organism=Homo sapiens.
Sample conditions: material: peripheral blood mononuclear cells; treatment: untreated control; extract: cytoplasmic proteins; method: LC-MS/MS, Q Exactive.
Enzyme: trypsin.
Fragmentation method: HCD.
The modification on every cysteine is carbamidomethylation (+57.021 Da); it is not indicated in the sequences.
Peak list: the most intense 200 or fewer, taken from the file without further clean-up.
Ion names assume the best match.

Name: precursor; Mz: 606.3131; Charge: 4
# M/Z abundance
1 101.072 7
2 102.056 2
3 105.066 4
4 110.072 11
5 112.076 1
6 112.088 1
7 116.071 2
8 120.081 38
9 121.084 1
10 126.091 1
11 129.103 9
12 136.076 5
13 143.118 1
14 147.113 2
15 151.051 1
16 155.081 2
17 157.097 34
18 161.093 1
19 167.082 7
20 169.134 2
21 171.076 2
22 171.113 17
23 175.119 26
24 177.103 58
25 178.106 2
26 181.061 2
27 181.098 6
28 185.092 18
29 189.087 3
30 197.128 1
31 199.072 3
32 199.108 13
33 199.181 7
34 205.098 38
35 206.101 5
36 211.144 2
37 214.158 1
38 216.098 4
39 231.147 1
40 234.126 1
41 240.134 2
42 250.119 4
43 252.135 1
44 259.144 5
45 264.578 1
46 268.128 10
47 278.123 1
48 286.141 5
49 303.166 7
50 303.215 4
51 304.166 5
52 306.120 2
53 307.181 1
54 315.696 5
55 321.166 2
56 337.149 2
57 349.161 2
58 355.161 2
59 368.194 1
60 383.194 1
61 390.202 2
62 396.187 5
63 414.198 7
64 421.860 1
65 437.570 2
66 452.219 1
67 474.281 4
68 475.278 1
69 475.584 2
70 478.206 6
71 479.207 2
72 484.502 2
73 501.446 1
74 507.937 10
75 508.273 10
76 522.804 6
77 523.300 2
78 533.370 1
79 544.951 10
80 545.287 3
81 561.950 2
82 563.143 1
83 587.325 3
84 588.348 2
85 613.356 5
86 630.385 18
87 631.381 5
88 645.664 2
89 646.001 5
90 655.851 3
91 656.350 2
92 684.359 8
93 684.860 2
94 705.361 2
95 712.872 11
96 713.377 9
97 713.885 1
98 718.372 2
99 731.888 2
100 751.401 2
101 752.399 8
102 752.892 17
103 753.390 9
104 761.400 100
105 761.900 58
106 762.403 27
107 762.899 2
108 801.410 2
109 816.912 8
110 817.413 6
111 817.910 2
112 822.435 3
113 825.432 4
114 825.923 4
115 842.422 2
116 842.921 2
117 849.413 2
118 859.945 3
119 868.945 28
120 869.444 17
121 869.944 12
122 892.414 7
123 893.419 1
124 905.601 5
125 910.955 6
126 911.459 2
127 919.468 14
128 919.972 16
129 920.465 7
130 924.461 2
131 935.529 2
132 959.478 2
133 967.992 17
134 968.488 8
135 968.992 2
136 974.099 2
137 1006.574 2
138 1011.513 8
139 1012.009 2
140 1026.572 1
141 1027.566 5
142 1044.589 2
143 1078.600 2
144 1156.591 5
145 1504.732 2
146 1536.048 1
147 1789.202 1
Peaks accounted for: 761.40 is y13^2, 177.10 is a2, 761.90 is y13^2+i, 205.10 is b2, 120.08 is imm F, 157.10 is int PS-CO, 868.95 is y15^2, 762.40 is y13^2+2i, 175.12 is y1, 185.09 is int PS, 630.39 is y4, 752.89 is y13-NH3^2, 171.11 is int PT-CO, 869.44 is y15^2+i, 967.99 is y17^2, 919.97 is y16^2+i, 919.47 is y16^2, 199.11 is int PT, 869.94 is y15^2+2i, 110.07 is imm H, 712.87 is y12^2, 268.13 is int SPT-H2O, 507.94 is y13^3, 508.27 is y13^3+i, 753.39 is y13-NH3^2+i, 713.38 is y12^2+i, 968.49 is y17^2+i, 752.40 is y13-H2O^2, 816.91 is y14-NH3^2, 1011.51 is y18^2, 684.36 is y11^2, 101.07 is imm Q, 920.47 is y16^2+2i, 167.08 is int PS-H2O, 414.20 is int PTSQ, 478.21 is int PGGHE, 181.10 is int PT-H2O, 910.96 is y16-NH3^2, 817.41 is y14-NH3^2+i, 522.80 is y8^2, 315.70 is y4^2, 206.10 is b2+i, 286.14 is int SPT, 1027.57 is y8-NH3, 613.36 is y4-NH3, 474.28 is y3, 825.43 is y14^2, 216.10 is int SQ, 587.33 is y9^2, 655.85 is y10^2, 189.09 is int TS, 859.95 is y15-H2O^2, 968.99 is y17^2+2i, 1012.01 is y18^2+i, 178.11 is a2+i, 479.21 is int PGGHE+i, 959.48 is y17-NH3^2, 762.90 is y13^2+3i, 645.66 is y17^3, 171.08 is int TS-H2O, 437.57 is y10^3, 475.58 is y12^3, 102.06 is imm E, 656.35 is y10^2+i, 684.86 is y11^2+i, 1044.59 is y8, 349.16 is int PGGH, 817.91 is y14-NH3^2+2i, 169.13 is int VP-CO, 155.08 is int PG, 911.46 is y16-NH3^2+i, 121.08 is imm F+i, 1026.57 is y8-H2O, 307.18 is y4-NH3^2, 383.19 is int PSPT, 161.09 is int TS-CO, 112.09 is imm R-NH3, 713.89 is y12^2+2i, 197.13 is int VP
Call: GFVPSPTSQPGGHESLVDRWIR (prob. 0.99)
Formula: C108H164N32O32; Precursor mass error: +1.8 ppm; Bonds covered: 15 of 21; Species: Homo sapiens; Order not shown by the fragments: G1-F2, V3-P4, S15-D18, W20-I21